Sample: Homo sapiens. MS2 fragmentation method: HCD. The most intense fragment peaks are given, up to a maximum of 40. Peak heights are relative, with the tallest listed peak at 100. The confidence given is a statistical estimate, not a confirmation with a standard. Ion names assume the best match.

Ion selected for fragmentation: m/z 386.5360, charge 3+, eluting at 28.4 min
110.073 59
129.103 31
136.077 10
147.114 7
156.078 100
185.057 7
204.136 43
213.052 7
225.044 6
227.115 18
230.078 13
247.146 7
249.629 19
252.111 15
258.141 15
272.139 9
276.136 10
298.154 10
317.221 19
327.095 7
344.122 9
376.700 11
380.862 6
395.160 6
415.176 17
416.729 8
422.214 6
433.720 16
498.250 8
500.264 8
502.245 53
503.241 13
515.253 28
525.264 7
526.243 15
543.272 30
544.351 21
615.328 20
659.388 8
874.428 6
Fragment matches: 156.078 is y1 +H; 227.115 is y2 +A; 298.154 is y3 +A; 502.245 is y5 +GF; 615.328 is y6 +I; 376.700 is y7^2 +H; 433.720 is y9^2 +GG; 515.253 is y10^2 +Y; 543.272 is b5; 272.139 is b5^2; 525.264 is b5-H2O; 526.243 is b5-NH3; 422.214 is b8-NH3^2; 380.862 is prec-NH3^3; 252.111 is int(GGH); 276.136 is int(GFA); 415.176 is int(YGGH); 110.073 is imm(H); 136.077 is imm(Y)
What it could be:
1. KYGGHIGFAAH	0.99
Molecular formula: C54H76N16O13; Calculated mass: 1156.5778 Da; Share of listed intensity explained: 62%; Backbone bonds with an ion: 8 of 10; Protein's organism: Homo sapiens; Residues whose order the peaks leave open: G7-F8